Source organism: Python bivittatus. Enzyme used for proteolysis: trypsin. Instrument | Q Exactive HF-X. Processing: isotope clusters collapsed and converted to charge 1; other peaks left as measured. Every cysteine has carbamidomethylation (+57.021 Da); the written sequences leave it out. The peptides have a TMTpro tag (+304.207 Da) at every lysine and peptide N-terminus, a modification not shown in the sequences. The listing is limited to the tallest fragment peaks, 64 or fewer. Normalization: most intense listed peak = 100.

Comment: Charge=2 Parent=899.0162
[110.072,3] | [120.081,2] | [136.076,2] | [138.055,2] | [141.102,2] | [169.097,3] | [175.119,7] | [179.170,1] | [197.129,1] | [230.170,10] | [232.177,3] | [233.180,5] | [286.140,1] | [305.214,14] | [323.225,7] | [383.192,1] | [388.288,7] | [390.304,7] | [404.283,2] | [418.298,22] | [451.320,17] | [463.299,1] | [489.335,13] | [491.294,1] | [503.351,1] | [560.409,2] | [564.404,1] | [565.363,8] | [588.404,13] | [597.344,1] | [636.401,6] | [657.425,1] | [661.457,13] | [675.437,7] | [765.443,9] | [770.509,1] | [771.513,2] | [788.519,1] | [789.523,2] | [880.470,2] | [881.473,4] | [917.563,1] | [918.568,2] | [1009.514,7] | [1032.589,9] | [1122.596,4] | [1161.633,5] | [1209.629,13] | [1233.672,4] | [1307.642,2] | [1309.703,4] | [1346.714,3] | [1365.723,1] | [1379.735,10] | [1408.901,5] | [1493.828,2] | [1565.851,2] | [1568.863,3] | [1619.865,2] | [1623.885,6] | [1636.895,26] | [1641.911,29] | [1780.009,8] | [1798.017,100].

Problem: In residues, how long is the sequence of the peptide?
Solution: It has 11 residues.

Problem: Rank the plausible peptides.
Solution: IAVSIEDEANK
Assignment confidence: near certain

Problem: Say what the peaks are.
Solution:
tag ion: 305.21
a1: 390.30
b1: 418.30
y1: 451.32
b2: 489.34
a3: 560.41
y2: 565.36
b3: 588.40
y3: 636.40
b4-18: 657.43
b4: 675.44
y4: 765.44
b5-18: 770.51
b5: 788.52
y5: 880.47
b6: 917.56
y6: 1009.51
b7: 1032.59
y7: 1122.60
b8: 1161.63
y8: 1209.63
b10: 1346.71
y10: 1379.74